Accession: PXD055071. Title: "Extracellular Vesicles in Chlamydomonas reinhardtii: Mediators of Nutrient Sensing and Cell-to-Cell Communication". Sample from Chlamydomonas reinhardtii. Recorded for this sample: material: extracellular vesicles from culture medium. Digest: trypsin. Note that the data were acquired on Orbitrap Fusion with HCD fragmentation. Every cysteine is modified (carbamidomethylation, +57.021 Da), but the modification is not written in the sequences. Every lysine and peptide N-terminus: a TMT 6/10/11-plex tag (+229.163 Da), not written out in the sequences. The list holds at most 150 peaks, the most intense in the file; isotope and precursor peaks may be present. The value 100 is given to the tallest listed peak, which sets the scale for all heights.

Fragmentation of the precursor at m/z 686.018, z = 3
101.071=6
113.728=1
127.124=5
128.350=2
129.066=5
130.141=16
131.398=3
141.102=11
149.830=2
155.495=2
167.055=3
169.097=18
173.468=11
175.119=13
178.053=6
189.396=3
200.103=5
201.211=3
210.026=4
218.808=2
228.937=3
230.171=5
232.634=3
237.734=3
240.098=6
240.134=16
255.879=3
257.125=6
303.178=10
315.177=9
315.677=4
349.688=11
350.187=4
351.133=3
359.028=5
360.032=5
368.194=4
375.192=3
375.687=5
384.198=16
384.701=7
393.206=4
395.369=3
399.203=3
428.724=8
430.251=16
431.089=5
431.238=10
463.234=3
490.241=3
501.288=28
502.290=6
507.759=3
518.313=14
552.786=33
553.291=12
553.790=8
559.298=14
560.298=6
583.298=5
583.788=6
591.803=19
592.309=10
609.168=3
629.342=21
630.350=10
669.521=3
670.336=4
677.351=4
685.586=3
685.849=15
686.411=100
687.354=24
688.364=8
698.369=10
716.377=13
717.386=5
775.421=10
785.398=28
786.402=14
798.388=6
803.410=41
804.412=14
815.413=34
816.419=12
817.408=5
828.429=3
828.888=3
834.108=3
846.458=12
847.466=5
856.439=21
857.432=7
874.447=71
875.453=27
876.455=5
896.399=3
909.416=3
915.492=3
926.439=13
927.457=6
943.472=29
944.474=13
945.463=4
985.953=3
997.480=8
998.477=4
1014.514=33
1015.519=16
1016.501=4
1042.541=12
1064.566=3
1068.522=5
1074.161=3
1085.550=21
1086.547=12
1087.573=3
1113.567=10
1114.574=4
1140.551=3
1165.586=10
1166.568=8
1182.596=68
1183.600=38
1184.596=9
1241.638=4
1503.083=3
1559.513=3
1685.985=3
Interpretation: AEAQSSAPAAQQQQQQR [0.99]
Modifications: only the fixed ones
Bond coverage: 14 of 16
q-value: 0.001
Protein match: Uncharacterized protein (CHLRE_17g707100v5, A0A2K3CPB5)
Organism: Chlamydomonas reinhardtii
Residues the ladder does not order: A1-E2
Marked peaks:
  101.07 imm Q
  127.12 reporter
  130.14 reporter
  141.10 int(AP-CO)
  169.10 int(AP)
  175.12 y1
  200.10 int(AQ)
  230.17 intact tag
  240.13 int(APA)
  257.13 int(QQ)
  303.18 y2
  368.19 int(PAAQ)
  399.20 int(AAQQ)
  430.25 b2
  431.24 y3
  501.29 b3
  502.29 b3 isotope
  507.76 y8++
  559.30 y4
  560.30 y4 isotope
  583.30 y10-NH3++
  591.80 y10++
  592.31 y10++ isotope
  629.34 b4
  630.35 b4 isotope
  670.34 y5-NH3
  698.37 b5-H2O
  716.38 b5
  717.39 b5 isotope
  775.42 a6
  785.40 b6-H2O
  786.40 b6-H2O isotope
  798.39 y6-NH3
  803.41 b6
  804.41 b6 isotope
  815.41 y6
  816.42 y6 isotope
  846.46 a7
  847.47 a7 isotope
  856.44 b7-H2O
  874.45 b7
  875.45 b7 isotope
  876.46 b7 2nd isotope
  926.44 y7-NH3
  943.47 y7
  944.47 y7 isotope
  997.48 y8-NH3
  998.48 y8-NH3 isotope
  1014.51 y8
  1015.52 y8 isotope
  1042.54 b9
  1068.52 y9-NH3
  1085.55 y9
  1086.55 y9 isotope
  1113.57 b10
  1114.57 b10 isotope
  1165.59 y10-NH3
  1182.60 y10
  1183.60 y10 isotope
  1184.60 y10 2nd isotope
  1241.64 b11